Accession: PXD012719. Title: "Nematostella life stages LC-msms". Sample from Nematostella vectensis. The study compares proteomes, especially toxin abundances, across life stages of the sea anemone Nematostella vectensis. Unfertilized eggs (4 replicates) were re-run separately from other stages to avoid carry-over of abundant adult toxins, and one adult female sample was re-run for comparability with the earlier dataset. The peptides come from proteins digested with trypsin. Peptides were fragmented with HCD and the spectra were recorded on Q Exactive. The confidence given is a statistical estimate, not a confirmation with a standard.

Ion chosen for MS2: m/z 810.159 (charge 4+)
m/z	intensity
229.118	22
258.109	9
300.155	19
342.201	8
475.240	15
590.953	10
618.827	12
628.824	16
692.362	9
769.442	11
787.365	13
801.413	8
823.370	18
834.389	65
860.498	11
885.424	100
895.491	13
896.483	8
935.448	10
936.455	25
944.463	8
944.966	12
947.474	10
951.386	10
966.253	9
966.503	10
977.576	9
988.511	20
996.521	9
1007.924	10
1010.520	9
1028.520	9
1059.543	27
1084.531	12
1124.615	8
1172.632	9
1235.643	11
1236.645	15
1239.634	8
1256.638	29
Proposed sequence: ESAEAAKIDLLDLVPVTEQMHIPFDYHR (0.90)
Elemental formula: C145H225N37O45S; Calculated mass: 3236.6176 Da; Explained intensity: 49%; Backbone bonds with an ion: 8 of 27; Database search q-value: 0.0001; From protein: K Homology domain-containing protein (NEMVEDRAFT_v1g211503, A7SFJ6)
Peak labels:
internal ID	229.118
internal EQ	258.109
internal IDL	342.201
y3	475.240
b12++	628.824
y12++	787.365
y6	834.389
y14++	885.424
y7	947.474
b10-H2O	1010.520
b10	1028.520
y8	1084.531
b12	1256.638